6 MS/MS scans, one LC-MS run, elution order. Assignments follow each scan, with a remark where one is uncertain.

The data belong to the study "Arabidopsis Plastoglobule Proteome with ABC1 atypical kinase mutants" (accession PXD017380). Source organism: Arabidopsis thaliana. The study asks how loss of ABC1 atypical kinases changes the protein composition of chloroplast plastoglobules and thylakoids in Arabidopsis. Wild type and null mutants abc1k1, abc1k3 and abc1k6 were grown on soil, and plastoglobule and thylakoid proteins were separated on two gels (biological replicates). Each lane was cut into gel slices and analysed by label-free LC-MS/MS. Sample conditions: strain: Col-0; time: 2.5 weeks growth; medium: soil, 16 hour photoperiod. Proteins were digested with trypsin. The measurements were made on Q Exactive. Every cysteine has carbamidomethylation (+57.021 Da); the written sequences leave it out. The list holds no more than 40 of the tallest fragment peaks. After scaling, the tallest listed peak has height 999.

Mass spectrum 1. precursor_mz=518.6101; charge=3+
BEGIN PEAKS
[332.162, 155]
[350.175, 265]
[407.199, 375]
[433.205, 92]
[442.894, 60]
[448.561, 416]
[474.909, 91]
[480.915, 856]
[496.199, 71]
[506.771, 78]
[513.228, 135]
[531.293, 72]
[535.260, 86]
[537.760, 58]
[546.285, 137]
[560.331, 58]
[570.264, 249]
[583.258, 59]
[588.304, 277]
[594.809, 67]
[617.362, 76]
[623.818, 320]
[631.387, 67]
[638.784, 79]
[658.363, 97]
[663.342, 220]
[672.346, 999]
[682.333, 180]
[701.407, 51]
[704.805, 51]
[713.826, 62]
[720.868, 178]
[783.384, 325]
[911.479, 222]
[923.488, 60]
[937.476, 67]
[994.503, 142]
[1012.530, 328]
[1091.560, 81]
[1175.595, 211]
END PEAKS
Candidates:
- IPPAYTKTFQGPPH: secure
Peak assignments: 332.162 = internal PAY; 407.199 = y4; 480.915 = y13+++; 506.771 = y9++; 535.260 = y5; 588.304 = y10++; 623.818 = y11++; 658.363 = internal PPAYTK; 663.342 = y12-H2O++; 672.346 = y12++; 682.333 = y6; 720.868 = y13++; 783.384 = y7; 911.479 = y8; 994.503 = y9-H2O; 1012.530 = y9; 1175.595 = y10

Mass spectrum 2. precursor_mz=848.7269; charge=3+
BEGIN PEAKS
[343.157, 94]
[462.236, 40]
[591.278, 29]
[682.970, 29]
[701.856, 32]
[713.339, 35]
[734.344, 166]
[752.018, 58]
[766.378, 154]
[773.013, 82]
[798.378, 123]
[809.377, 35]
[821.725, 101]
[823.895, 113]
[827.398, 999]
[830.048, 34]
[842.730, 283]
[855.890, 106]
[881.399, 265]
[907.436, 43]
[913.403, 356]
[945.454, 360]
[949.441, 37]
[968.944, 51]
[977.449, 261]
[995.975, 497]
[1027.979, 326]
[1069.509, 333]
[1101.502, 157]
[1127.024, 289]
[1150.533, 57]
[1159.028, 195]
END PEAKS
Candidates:
- GGLDFTKDDENVNSQPFMRW[Dioxidation]R: outside chance
- GGLDFTKDDENVNSQPFM[Dioxidation]RWR: outside chance
The site of the modification is ambiguous.
Peak assignments (top candidate): 343.157 = b4; 591.278 = b6; 773.013 = y18+++; 798.378 = y12++; 827.398 = y5; 842.730 = prec-H2O+++; 855.890 = y13++; 907.436 = y6-NH3; 913.403 = y14++; 949.441 = b9; 968.944 = y15-NH3++; 977.449 = y15++; 1027.979 = y16++; 1101.502 = y17++; 1159.028 = y18++

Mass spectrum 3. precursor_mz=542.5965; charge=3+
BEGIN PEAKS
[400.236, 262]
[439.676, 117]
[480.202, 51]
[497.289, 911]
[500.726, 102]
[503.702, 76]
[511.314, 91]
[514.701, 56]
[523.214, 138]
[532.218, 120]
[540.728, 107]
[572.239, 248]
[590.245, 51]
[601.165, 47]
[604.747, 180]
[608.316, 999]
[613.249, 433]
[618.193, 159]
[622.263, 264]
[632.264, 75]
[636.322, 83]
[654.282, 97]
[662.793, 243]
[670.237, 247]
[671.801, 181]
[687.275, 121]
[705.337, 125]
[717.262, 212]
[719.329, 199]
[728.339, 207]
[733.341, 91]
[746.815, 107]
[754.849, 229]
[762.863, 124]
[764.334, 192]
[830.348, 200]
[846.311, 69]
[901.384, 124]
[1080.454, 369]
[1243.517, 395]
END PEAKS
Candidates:
- VALVYGQMNEPPGAR with an aluminium ion in place of three protons (+23.958 Da); the site is not settled: probable
Peak assignments: 400.236 = y4; 439.676 = y8-NH3++; 497.289 = y5; 503.702 = y9-NH3++; 532.218 = y10-NH3++; 540.728 = y10++; 613.249 = y11-H2O++; 622.263 = y11++; 632.264 = y6-H2O; 662.793 = y12-H2O++; 671.801 = y12++; 719.329 = y13-H2O++; 728.339 = y13++; 754.849 = y14-H2O++; 764.334 = y7; 1080.454 = y10; 1243.517 = y11

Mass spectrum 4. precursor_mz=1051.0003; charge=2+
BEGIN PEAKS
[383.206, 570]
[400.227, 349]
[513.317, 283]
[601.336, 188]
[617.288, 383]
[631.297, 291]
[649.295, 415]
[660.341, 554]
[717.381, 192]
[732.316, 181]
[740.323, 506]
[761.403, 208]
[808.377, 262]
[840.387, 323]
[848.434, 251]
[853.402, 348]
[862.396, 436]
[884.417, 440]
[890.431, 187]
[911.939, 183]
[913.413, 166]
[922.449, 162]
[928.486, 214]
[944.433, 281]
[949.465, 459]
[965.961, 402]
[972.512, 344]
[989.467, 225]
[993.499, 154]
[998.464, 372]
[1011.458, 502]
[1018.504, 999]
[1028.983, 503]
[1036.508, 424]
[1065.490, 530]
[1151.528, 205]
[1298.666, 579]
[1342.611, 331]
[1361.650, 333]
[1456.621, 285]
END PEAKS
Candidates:
- GIYPAVDPLDSTSTM[Oxidation]LQPR + an aluminium ion in place of three protons (+23.958 Da) (site open): probable
Peak assignments: 383.206 = y3-NH3; 400.227 = y3; 513.317 = y4; 601.336 = b6; 617.288 = internal PAVD[Cation:Al]PL; 660.341 = y5; 740.323 = b7; 761.403 = y6; 848.434 = y7; 884.417 = y16++; 949.465 = y8; 965.961 = y17++; 972.512 = y9-CH4SO; 1018.504 = y9-H2O; 1036.508 = y9; 1065.490 = b10; 1151.528 = y10; 1361.650 = y12

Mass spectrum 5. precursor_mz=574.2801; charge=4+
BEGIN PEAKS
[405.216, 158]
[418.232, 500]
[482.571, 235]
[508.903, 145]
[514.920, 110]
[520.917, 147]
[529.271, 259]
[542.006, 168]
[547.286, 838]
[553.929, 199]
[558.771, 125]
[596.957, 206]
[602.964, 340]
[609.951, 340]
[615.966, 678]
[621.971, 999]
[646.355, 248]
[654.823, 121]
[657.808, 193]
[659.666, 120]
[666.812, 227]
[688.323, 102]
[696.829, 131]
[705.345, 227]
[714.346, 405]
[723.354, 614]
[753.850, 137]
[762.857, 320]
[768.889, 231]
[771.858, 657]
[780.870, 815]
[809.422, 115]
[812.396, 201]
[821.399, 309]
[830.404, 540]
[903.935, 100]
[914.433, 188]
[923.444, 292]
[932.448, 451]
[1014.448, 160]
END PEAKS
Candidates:
- ESTLGFVDLLRDDYVEKDR with an aluminium ion in place of three protons (+23.958 Da) (unlocalised): probable
Peak assignments: 405.216 = y6++; 482.571 = y11+++; 520.917 = y12+++; 529.271 = y4-H2O; 547.286 = y4; 553.929 = y13+++; 602.964 = y14+++; 621.971 = y15+++; 646.355 = y5; 657.808 = y10-H2O++; 659.666 = y16+++; 666.812 = y10++; 714.346 = y11-H2O++; 723.354 = y11++; 771.858 = y12-H2O++; 780.870 = y12++; 809.422 = y6; 821.399 = y13-H2O++; 830.404 = y13++; 903.935 = y14++; 923.444 = y15-H2O++; 932.448 = y15++

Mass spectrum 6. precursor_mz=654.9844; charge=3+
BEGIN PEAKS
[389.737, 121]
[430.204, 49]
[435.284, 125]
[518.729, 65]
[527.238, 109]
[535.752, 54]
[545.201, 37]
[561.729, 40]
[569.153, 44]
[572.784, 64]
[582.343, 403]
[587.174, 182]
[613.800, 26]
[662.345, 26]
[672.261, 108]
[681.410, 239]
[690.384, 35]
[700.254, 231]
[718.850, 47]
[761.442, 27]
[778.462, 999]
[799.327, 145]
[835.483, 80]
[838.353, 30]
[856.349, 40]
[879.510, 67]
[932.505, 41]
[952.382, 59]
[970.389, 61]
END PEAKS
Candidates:
- EGNFDLVGNNTPVFFIR + an aluminium ion in place of three protons (+23.958 Da) (site open): probable
Peak assignments: 389.737 = y6++; 569.153 = b5-H2O; 582.343 = y4; 587.174 = b5; 672.261 = a6; 681.410 = y5; 700.254 = b6; 761.442 = y6-NH3; 778.462 = y6; 799.327 = b7; 856.349 = b8; 879.510 = y7; 952.382 = b9-H2O; 970.389 = b9